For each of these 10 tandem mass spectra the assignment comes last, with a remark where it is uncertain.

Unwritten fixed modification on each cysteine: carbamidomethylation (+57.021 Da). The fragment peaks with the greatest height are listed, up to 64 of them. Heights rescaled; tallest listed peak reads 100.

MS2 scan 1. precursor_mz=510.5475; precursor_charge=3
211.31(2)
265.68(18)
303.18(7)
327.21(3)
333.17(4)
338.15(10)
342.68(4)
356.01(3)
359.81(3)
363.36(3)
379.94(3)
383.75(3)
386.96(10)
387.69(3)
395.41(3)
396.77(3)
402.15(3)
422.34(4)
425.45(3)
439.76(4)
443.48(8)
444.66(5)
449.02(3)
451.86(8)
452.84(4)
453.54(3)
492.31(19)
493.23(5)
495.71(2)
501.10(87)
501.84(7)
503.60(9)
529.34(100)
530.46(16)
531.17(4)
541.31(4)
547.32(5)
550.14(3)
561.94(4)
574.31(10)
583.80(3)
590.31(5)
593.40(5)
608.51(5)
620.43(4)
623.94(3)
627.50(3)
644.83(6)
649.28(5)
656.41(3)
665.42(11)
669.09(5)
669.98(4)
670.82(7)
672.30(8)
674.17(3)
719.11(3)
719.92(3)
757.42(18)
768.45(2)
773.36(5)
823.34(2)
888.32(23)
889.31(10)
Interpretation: S(ph)TSM(ox)AAQDLPEQR
Confidence: 55%
Lower-ranked matches: STS(ph)M(ox)AAQDLPEQR [25%]; ST(ph)SM(ox)AAQDLPEQR [15%]
Fragment ions (top candidate): y2 (303.18) | b3-H2O or b7-H3PO4++ (338.15) | b3 (356.01) | b7++ (386.96) | b9-H2O++ (492.31) | b9++ or b10-H3PO4++ (501.10) | y4 (529.34) | y4 isotope (530.46) | b6-H3PO4 (547.32) | b5 (574.31) | y6 (757.42) | b7 (773.36) | b8 (888.32) | b8 isotope (889.31)

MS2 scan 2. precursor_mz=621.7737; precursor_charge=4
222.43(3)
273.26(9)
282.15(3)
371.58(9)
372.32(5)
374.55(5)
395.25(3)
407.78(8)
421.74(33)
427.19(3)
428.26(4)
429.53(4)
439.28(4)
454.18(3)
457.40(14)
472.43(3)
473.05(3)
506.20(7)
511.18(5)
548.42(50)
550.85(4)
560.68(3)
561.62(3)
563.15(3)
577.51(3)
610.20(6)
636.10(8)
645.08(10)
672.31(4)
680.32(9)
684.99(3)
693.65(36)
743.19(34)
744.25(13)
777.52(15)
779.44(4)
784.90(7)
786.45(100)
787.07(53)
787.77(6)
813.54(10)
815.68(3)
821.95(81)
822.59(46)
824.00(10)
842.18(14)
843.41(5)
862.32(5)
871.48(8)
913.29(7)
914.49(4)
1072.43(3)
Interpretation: GTS(ph)ADCAVAWDTVEELSAAVSHK
Confidence: 60%
Lower-ranked matches: GT(ph)SADCAVAWDTVEELSAAVSHK [30%]
Fragment ions (top candidate): b8++ (421.74) | b9++ (457.40) | y15+++ (548.42) | y12++ (636.10) | b7-H3PO4 (645.08) | b6 (672.31) | y13++ (693.65) | b7 (743.19) | y14-H2O++ (777.52) | y14++ (786.45) | b15-H3PO4++ (787.77) | y15++ (821.95) | b8 (842.18) | y16++ (871.48) | b9 (913.29)

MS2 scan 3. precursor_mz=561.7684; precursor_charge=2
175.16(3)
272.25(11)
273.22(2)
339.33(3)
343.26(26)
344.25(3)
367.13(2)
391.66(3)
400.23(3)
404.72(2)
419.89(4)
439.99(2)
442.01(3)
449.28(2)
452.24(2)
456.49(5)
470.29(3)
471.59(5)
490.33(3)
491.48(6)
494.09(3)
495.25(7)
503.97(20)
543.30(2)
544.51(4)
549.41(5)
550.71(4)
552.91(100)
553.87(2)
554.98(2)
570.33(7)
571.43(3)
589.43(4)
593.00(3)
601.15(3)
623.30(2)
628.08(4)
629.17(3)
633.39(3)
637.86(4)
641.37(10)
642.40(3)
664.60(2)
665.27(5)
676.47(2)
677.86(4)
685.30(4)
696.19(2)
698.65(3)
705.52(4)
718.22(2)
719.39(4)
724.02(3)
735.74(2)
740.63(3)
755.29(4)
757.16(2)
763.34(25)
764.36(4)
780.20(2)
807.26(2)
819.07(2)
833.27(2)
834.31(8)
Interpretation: QS(ph)SVANLAPR
Confidence: 55%
Lower-ranked matches: QSS(ph)VANLAPR [45%]
Fragment ions (top candidate): y1 (175.16) | y2 (272.25) | y3 (343.26) | precursor-H2O++ (552.91) | y5 (570.33) | y5 isotope (571.43) | y6 (641.37) | y6 isotope (642.40) | b7-NH3 (763.34) | b7-NH3 isotope (764.36) | b8-NH3 (834.31)

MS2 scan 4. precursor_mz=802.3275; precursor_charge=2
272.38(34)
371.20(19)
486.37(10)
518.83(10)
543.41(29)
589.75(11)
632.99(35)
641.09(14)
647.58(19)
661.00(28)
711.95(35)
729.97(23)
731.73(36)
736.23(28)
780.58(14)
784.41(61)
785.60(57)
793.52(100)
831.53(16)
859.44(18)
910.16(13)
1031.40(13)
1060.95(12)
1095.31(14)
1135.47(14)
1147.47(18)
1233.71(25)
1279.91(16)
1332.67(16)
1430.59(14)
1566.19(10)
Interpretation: ASLVGDSTQT(ph)QESNS
Confidence: 35%
Lower-ranked matches: ASLVGDSTQTQESNS(ph) [30%]; ASLVGDSTQTQES(ph)NS [15%]; another sequence or form [20%]
Fragment ions (top candidate): b3 (272.38) | b4 (371.20) | b6 (543.41) | y6-H3PO4 (647.58) | b8 (731.73) | precursor-H2O++ (793.52) | a9 (831.53) | b9 (859.44) | y11-H3PO4 (1135.47) | y11 (1233.71) | y12 (1332.67)

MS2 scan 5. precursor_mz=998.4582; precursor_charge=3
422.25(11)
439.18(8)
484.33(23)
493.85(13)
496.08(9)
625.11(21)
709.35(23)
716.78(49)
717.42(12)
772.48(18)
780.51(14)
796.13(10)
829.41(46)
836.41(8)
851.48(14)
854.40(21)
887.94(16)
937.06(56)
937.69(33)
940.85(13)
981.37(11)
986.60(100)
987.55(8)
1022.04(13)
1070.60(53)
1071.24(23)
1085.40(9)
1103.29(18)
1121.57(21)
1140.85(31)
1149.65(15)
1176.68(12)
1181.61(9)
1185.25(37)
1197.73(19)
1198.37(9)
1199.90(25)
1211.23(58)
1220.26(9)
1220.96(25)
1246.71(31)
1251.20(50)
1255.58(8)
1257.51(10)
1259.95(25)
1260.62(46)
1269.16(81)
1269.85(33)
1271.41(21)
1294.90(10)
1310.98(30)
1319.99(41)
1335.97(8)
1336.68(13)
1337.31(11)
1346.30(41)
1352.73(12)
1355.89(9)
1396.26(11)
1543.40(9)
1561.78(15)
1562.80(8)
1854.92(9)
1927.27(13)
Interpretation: GQVATPAAGTPAVGGTPQPGS(ph)EEGSPQPPDR
Confidence: 80%
Lower-ranked matches: GQVATPAAGTPAVGGTPQPGSEEGS(ph)PQPPDR [15%]
Fragment ions (top candidate): b5-H2O (439.18) | y4 (484.33) | y6 (709.35) | b17++ (717.42) | b18-H2O++ (772.48) | y15-H3PO4++ (780.51) | y15++ (829.41) | b10-H2O or y8-NH3 (836.41) | b10 (854.40) | y18-H3PO4++ (887.94) | y18++ (937.06) | y19-H3PO4++ (937.69) | y19++ (986.60) | y20++ or b23-H3PO4++ (1022.04) | y21++ (1070.60) | b23++ (1071.24) | b13 (1121.57) | y23++ (1149.65) | y24++ (1185.25) | y25++ (1220.96) | b27-H2O++ (1246.71) | y26++ (1269.16) | y27++ (1319.99) | b16 (1336.68) | y28-H2O++ (1346.30) | b29++ (1352.73) | b18 (1561.78) | b18 isotope (1562.80)

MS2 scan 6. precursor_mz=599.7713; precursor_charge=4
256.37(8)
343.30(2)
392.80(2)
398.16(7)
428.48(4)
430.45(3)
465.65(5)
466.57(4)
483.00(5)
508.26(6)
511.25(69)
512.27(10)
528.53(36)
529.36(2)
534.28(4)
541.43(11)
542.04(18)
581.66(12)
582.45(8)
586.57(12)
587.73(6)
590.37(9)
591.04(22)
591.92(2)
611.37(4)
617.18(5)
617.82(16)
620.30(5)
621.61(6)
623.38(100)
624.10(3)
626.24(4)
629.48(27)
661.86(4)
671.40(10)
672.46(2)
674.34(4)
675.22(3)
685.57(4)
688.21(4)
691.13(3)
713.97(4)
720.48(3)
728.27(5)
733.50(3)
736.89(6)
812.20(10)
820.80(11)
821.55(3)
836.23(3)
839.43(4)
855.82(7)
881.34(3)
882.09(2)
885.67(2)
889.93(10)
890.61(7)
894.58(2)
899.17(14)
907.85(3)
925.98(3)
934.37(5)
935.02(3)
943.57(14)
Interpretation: QELESLRS(ph)NS(ph)PAPASSAPAPAR
Confidence: 45%
Lower-ranked matches: QELES(ph)LRSNS(ph)PAPASSAPAPAR [20%]; QELESLRSNS(ph)PAPAS(ph)SAPAPAR [5%]; QELESLRSNS(ph)PAPASS(ph)APAPAR [5%]; another sequence or form [25%]
Fragment ions (top candidate): y5++ (256.37) | y5 (511.25) | y13-H3PO4++ (581.66) | b14-H2O++ or b14-NH3++ (812.20) | b14++ (820.80) | b17-H3PO4++ (894.58) | b17++ (943.57)

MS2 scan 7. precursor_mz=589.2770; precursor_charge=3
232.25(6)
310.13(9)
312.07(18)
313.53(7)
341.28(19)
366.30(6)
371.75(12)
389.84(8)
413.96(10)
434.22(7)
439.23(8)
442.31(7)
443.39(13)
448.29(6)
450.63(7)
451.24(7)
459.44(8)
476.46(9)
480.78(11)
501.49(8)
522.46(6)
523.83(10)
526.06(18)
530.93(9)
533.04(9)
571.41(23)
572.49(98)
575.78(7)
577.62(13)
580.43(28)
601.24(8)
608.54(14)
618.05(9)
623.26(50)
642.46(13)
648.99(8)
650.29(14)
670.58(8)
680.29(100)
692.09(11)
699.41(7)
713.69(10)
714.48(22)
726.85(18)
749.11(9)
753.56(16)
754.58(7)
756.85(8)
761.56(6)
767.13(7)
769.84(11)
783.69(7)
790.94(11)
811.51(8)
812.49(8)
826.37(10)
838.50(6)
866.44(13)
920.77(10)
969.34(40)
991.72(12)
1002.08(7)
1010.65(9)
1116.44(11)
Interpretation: M(ox)LPSGVIDASVGPSS(ph)PR
Confidence: 85%
Lower-ranked matches: M(ox)LPSGVIDASVGPS(ph)SPR [10%]
Fragment ions (top candidate): y3 (439.23) | b9++ (450.63) | y4 (526.06) | b12++ (572.49) | b6 (601.24) | y5 (623.26) | y6 (680.29) | b7 (714.48) | y15++ (753.56) | b8-H2O (811.51) | y8 (866.44)

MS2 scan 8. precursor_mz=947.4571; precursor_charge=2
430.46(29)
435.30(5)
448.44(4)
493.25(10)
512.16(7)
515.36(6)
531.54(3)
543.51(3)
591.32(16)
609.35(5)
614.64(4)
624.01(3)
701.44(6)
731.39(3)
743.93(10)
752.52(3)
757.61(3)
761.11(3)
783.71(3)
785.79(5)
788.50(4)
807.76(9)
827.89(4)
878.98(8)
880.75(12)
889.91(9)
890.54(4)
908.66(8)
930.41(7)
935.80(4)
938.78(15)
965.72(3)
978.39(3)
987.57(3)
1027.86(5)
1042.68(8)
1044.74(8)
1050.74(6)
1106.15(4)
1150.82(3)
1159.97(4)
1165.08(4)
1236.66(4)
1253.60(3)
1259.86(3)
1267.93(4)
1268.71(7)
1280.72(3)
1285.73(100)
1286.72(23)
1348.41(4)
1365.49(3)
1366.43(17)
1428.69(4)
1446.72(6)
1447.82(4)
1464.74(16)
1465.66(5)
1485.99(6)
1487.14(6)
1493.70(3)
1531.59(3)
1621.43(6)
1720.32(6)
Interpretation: S(ph)LQSLPSGGAAGSSALPSAR
Confidence: 90%
Lower-ranked matches: SLQS(ph)LPSGGAAGSSALPSAR [5%]
Fragment ions (top candidate): y4 (430.46) | y5 (543.51) | b5-H2O (591.32) | b5 (609.35) | y6 (614.64) | y7 (701.44) | b8-H3PO4 (752.52) | y8 (788.50) | y18++ (807.76) | b10-H3PO4 (880.75) | b9-NH3 (890.54) | precursor-H2O++ (938.78) | b10 (978.39) | y11 (987.57) | y12 (1044.74) | b15-H3PO4 (1253.60) | y15-NH3 (1268.71) | b14 (1280.72) | y15 (1285.73) | y15 isotope (1286.72) | b16-H2O (1446.72) | b16 (1464.74) | b16 isotope (1465.66) | y17 (1485.99) | y17 isotope (1487.14)

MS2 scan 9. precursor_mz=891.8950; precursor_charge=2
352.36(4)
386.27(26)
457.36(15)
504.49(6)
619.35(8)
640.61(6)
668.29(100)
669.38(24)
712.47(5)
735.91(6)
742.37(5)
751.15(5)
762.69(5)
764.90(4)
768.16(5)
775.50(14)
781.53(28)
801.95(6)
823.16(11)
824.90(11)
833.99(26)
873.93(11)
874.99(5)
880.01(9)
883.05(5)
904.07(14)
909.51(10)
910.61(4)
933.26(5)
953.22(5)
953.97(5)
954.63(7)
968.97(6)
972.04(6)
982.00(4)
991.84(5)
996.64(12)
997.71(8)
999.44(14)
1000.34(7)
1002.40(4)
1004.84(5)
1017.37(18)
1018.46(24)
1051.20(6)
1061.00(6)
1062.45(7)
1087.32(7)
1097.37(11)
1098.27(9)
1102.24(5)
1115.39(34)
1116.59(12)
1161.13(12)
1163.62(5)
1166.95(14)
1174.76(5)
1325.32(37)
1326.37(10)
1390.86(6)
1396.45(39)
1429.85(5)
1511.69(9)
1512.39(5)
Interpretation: M(ox)SQSGS(ph)LSGALPGGANPR
Confidence: 40%
Lower-ranked matches: M(ox)S(ph)QSGSLSGALPGGANPR [25%]; M(ox)SQS(ph)GSLSGALPGGANPR [25%]; another sequence or form [10%]
Fragment ions (top candidate): y3 (386.27) | y4 (457.36) | y7 (668.29) | y7 isotope (669.38) | y8 (781.53) | precursor-H2O++ (883.05) | y10 (909.51) | y10 isotope (910.61) | y11 (996.64) | y11 isotope (997.71) | b10 (1002.40) | b11-H3PO4 (1017.37) | b11-H2O (1097.37) | b11-H2O isotope (1098.27) | b11 (1115.39) | b11 isotope (1116.59) | b16 (1511.69)

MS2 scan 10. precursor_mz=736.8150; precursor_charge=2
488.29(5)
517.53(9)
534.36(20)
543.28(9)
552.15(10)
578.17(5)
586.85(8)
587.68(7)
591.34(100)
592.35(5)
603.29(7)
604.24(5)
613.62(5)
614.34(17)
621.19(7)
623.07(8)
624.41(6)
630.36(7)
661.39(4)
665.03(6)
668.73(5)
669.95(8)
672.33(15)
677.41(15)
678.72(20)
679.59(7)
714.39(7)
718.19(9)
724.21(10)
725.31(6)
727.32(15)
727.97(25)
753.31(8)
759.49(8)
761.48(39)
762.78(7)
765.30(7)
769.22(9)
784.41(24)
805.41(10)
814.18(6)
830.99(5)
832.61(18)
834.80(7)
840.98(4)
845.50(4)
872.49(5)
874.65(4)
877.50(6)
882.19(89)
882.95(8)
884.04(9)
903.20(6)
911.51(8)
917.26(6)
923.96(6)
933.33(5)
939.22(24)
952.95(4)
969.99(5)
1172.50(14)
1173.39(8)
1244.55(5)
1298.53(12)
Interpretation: (pyro)-QM(ox)S(ph)SGAAGLGPYVR
Confidence: 65%
Lower-ranked matches: (pyro)-QM(ox)SS(ph)GAAGLGPYVR [35%]
Fragment ions (top candidate): y4 (534.36) | b6-H3PO4 (543.28) | b5-H2O (552.15) | y5 (591.34) | y5 isotope (592.35) | b7-H3PO4 (614.34) | y13-H2O++ (672.33) | precursor-H2O++ (727.97) | y7 (761.48) | b8 (769.22) | b9-H3PO4 (784.41) | y8 (832.61) | b9 (882.19) | b10 (939.22) | b13 (1298.53)

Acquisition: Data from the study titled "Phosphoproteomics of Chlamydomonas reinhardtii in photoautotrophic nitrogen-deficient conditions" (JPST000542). The study asks which phosphorylation events depend on the kinase TAR1 in Chlamydomonas reinhardtii under photoautotrophic nitrogen-deficient conditions with air containing 5% CO2. Wild type, the tar1-1 mutant and a third line (C1, probably a complemented line) were sampled at 0, 0.5 and 6 h, with four replicates each, for phosphoproteomics. The peptides result from digestion with trypsin. Run on LTQ Orbitrap. MS2 resolution: low (0.5 m/z tolerance).